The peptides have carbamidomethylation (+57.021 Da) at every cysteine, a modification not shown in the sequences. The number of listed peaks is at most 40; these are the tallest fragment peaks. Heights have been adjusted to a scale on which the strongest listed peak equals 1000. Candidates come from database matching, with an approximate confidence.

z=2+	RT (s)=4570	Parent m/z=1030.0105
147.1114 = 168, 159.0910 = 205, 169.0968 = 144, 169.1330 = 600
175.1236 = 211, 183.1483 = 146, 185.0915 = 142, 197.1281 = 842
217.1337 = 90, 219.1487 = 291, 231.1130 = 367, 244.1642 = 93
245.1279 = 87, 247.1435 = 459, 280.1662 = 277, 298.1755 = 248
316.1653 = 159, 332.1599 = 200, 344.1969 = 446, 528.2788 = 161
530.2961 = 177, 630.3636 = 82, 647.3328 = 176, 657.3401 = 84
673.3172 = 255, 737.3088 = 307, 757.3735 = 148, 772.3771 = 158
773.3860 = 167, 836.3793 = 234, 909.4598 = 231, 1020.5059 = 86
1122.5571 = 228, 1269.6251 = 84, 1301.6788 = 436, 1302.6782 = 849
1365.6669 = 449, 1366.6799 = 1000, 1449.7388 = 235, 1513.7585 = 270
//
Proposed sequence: FTTPVFPFTAIVGQ[+0.9840]EEM[+15.9949]K
Certainty: low, 60%
Ions assigned:
- 1122.56: y10
- 1269.63: y11
- 1366.68: y12
- 1513.76: y13
- 757.37: y13^2
- 773.39: y7-CH4SO
- 1302.68: y12-CH4SO
- 231.11: b2-H2O
- 332.16: b3-H2O

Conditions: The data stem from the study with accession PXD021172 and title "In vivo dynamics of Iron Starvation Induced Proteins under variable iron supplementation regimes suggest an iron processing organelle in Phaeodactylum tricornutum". The specimen is from Phaeodactylum tricornutum. Conditions of this sample: material: cells. The enzyme used for digestion was trypsin. Source instrument: Q Exactive Plus.